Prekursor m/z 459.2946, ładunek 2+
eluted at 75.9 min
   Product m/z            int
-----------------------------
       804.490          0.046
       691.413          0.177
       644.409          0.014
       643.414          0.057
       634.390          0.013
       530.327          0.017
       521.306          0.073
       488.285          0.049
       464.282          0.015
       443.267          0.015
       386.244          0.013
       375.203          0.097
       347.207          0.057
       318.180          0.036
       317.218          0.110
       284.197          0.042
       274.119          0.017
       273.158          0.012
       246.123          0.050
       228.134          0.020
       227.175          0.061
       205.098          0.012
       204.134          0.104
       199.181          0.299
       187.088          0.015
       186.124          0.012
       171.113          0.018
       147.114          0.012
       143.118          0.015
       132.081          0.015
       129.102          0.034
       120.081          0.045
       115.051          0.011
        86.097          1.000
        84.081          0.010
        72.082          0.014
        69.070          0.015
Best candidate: ILGIGFLGK
Estimated confidence: 99%
Mods: none
Precursor error: +0.1 ppm
Share of listed intensity explained: 86%
Backbone bonds with an ion: 8 of 8
Protein: Mitochondrial proton/calcium exchanger protein (DPMN_163735, A0A9D4ETU7)
Location: 372-380
Protein's organism: Dreissena polymorpha
Neutral mass: 916.575 Da
Order not shown by the fragments: none
Peak assignments:
- imm. K-NH3, 84.081
- imm. L/I, 86.097
- imm. F, 120.081
- y1-H2O, 129.102
- int(LG-CO), 143.118
- y1, 147.114
- int(LG), 171.113
- y2-H2O, 186.124
- a2, 199.181
- y2, 204.134
- int(GF), 205.098
- b2, 227.175
- int(GIG), 228.134
- b3, 284.197
- y3, 317.218
- int(IGF), 318.180
- int(GIGF), 375.203
- y4, 464.282
- y5, 521.306
- y6, 634.390
- y7, 691.413
- y8, 804.490

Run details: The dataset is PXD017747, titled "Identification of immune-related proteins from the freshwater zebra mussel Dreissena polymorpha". Species sampled: Dreissena polymorpha. The peptides result from digestion with trypsin. MS instrument: Q Exactive HF.